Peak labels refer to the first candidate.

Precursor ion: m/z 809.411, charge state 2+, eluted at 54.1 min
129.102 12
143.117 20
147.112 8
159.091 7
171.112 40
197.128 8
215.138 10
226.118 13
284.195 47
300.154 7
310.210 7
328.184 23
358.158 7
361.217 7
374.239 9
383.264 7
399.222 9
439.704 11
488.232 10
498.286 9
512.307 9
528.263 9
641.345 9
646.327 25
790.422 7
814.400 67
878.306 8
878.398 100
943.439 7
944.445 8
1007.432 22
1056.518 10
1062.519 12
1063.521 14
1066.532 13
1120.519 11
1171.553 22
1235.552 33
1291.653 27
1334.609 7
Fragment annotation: 361.217 = y3 +SVR | 878.398 = y8 | 439.704 = y8++ | 1007.432 = y9 +E | 1120.519 = y10 +L | 1235.552 = y11 +D | 1334.609 = y12 +V | 171.112 = b2 +AV | 284.195 = b3 +L | 383.264 = b4 +V | 498.286 = b5 +D | 814.400 = y8-CH4SO | 943.439 = y9-CH4SO | 1056.518 = y10-CH4SO | 1171.553 = y11-CH4SO | 143.117 = a2 | 328.184 = internal LVD | 358.158 = internal DLE | 944.445 = y9-CH4SO 13C
Candidate sequences:
  AVLVDLEPGTM[Oxidation]DSVR | confident, 98%
Chemical formula: C68H116N18O25S | Theoretical neutral mass: 1616.8080 Da | Share of listed intensity explained: 66% | Protein match: Tubulin beta chain (LOC116303497, A0A6P8IPW0) | Residues: 63-77 | Measured neutral mass: 1616.807 Da

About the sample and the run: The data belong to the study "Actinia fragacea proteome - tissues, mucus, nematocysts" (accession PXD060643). In terms of species, the sample is from Actinia fragacea. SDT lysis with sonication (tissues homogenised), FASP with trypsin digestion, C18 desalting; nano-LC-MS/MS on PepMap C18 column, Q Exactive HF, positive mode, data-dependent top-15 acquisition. Recorded for this sample: extract: SDT buffer protein extract, trypsin digest. The protein sample was treated with trypsin for digestion. Acquisition instrument: Q Exactive HF.